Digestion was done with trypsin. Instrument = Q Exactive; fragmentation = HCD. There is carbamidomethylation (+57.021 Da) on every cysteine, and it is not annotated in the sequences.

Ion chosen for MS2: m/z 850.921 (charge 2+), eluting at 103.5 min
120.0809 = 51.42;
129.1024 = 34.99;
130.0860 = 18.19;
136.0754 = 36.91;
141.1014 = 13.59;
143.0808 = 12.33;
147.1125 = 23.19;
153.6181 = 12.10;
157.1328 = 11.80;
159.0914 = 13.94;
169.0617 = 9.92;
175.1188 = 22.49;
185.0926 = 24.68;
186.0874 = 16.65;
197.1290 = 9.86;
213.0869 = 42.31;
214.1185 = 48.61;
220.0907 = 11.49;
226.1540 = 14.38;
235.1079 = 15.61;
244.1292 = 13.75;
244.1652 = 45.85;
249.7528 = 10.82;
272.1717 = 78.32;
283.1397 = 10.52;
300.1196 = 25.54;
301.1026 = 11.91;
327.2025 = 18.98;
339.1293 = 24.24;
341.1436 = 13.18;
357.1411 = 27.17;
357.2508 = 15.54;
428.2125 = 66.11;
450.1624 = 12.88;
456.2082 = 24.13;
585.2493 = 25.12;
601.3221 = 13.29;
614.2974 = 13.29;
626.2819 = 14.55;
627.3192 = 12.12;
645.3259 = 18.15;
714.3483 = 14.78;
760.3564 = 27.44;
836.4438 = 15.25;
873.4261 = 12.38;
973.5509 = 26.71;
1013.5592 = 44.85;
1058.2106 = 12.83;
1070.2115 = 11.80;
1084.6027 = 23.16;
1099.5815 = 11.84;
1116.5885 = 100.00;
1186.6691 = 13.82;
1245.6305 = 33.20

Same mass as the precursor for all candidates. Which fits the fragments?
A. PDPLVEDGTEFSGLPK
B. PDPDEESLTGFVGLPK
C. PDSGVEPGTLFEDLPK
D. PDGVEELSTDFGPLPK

Answer: C
Matching the b and y ions to the spectrum gives 4 for A, 4 for B, 11 for C and 4 for D.

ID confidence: 99%
Interpreted peaks: {"120.0809": "imm(F)", "129.1024": "y(1)-H2O", "130.0860": "y(1)-NH3", "147.1125": "y(1)", "185.0926": "a(2)", "213.0869": "b(2)", "226.1540": "y(2)-H2O", "244.1292": "internal-SGV", "244.1652": "y(2)", "300.1196": "b(3)", "339.1293": "b(4)-H2O", "357.1411": "b(4)", "357.2508": "y(3)", "428.2125": "a(5)", "456.2082": "b(5)", "585.2493": "b(6)", "601.3221": "y(5)", "645.3259": "internal-PGTLFE", "1099.5815": "y(10)-NH3", "1116.5885": "y(10)", "1245.6305": "y(11)"}